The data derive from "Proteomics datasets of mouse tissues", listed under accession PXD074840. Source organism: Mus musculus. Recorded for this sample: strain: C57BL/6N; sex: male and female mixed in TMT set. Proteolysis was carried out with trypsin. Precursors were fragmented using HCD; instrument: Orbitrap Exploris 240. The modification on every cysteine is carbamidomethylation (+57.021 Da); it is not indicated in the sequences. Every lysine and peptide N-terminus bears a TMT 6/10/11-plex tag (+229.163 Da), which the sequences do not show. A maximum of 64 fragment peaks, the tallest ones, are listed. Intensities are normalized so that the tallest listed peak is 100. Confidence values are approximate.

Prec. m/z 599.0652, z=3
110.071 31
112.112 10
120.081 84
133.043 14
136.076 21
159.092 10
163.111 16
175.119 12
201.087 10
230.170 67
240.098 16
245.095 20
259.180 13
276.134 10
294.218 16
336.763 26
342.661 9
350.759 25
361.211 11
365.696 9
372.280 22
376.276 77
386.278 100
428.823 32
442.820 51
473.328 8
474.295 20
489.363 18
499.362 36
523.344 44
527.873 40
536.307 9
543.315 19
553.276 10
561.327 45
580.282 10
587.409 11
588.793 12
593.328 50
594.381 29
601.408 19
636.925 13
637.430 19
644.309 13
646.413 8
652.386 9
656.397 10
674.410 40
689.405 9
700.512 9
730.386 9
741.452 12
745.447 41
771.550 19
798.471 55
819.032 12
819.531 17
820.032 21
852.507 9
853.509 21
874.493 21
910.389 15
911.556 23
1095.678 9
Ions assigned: 376.276 y1+; 523.344 y2+; 594.381 y3+; 741.452 y4+; 798.471 y5+; 911.556 y6+; 1095.678 y8+; 294.218 b1++; 700.512 b2+; 350.759 b2++; 771.550 b3+; 386.278 b3++; 442.820 b4++; 499.362 b5++; 527.873 b6++; 601.408 b7++; 636.925 b8++; 276.134 internal GFA; 120.081 Imm-F; 230.170 cleaved tag; 637.430 b8++ isotope
Candidates:
#1 KIAILGFAFK	99%
Theoretical neutral mass: 1794.1740 Da | Intensity explained: 50% | Bonds covered: 9 of 9 | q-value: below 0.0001 | Taxon: Mus musculus | Neutral mass: 1794.174 Da